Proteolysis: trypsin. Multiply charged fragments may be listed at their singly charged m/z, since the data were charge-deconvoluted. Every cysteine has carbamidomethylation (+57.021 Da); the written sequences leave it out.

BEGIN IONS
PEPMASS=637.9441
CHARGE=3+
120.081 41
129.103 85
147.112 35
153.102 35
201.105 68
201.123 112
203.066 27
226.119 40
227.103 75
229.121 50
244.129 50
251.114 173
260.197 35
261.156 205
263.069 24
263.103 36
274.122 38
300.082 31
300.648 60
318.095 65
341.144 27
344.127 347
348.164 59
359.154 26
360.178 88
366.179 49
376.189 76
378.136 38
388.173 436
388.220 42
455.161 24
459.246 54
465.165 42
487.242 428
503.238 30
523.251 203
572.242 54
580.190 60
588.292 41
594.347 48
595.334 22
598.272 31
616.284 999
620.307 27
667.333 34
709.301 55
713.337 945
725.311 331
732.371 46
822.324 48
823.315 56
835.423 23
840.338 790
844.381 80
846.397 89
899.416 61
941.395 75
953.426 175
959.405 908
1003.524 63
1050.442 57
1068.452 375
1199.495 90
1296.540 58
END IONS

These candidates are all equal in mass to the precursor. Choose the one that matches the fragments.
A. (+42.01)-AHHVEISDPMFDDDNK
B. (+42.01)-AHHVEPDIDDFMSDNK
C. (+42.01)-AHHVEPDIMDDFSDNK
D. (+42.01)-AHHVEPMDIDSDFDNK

D. Matching the b and y ions to the spectrum gives 8 for A, 11 for B, 12 for C and 16 for D.

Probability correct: 99%
Matched peaks:
120.081 imm. F
129.103 y1-18
147.112 y1
203.066 internal-DS
227.103 internal-EP
244.129 y2-17
251.114 b2
261.156 y2
263.103 internal-DF
300.082 internal-DSD-18
318.095 internal-DSD
344.127 internal-PMD
348.164 b6-18^2+
359.154 y3-17
360.178 a3
366.179 internal-HVE
388.173 b3
459.246 a4
465.165 internal-DSDF
487.242 b4
503.238 internal-HHVE
523.251 y4
572.242 internal-PMDID
588.292 a5
598.272 b5-18
616.284 b5
713.337 b6
725.311 y6
822.324 y7-18
823.315 y7-17
840.338 y7
844.381 b7
941.395 b8-18
953.426 y8
959.405 b8
1050.442 y9-18
1068.452 y9
1199.495 y10
1296.540 y11